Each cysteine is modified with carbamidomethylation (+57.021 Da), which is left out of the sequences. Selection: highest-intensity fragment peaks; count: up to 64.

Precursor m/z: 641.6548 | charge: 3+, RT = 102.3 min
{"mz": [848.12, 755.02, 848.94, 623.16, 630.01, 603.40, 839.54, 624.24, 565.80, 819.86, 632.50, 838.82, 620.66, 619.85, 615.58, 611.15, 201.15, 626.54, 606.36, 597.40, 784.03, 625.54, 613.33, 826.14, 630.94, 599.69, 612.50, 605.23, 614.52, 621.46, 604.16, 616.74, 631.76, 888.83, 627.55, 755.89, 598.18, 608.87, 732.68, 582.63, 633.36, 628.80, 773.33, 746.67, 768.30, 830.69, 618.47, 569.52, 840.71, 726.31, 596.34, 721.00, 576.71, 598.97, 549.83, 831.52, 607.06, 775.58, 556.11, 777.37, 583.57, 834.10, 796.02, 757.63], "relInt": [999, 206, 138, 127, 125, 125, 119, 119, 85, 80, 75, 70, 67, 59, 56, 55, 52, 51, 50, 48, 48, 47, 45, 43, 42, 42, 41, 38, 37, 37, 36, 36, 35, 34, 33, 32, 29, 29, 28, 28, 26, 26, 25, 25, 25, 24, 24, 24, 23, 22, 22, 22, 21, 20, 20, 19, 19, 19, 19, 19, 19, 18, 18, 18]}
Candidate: no reliable match
Precursor neutral mass: 1921.943 Da

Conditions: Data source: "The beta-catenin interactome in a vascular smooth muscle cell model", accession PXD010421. Organism(s): Rattus norvegicus. Enzyme: trypsin. Instrument: LTQ Orbitrap Elite; fragmentation: CID. Low-resolution MS/MS; allow 0.5 m/z on fragment masses.